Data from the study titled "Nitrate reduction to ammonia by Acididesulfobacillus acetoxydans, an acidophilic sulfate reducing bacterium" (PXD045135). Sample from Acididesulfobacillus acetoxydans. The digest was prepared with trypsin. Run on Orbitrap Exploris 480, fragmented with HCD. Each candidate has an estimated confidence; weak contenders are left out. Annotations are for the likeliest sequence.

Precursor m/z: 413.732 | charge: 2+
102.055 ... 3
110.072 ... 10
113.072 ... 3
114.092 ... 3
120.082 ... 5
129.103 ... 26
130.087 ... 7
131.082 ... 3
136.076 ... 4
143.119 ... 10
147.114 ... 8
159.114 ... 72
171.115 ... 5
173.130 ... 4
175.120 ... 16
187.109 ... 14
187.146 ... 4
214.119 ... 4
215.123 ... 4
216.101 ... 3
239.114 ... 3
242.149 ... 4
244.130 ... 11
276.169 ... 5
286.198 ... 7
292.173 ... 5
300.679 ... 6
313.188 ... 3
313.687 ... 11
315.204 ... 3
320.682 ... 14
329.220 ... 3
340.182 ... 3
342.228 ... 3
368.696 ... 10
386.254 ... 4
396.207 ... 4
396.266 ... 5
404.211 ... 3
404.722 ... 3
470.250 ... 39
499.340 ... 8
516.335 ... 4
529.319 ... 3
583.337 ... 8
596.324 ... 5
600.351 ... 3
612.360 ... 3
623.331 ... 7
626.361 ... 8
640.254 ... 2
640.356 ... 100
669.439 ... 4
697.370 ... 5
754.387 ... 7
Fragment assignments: [(175.120, "y1 +R"), (276.169, "y2 +T"), (470.250, "y4 +GH"), (583.337, "y5 +I"), (292.173, "y5(2+)"), (640.356, "y6 +G"), (320.682, "y6(2+)"), (187.109, "b2 +SV"), (244.130, "b3 +G"), (396.207, "y3-17"), (623.331, "y6-17"), (159.114, "a2"), (404.722, "precursor-18(2+)"), (143.119, "internal GI-28"), (171.115, "internal GI"), (239.114, "internal HT"), (110.072, "imm H")]
Candidates, best first:
#1 SVGIGHTR | 0.98
Chemical formula: C34H59N13O11
Theoretical neutral mass: 825.4457 Da
Matched intensity: 62%
Bonds covered: 5 of 7
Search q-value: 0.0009
Organism: Acididesulfobacillus acetoxydans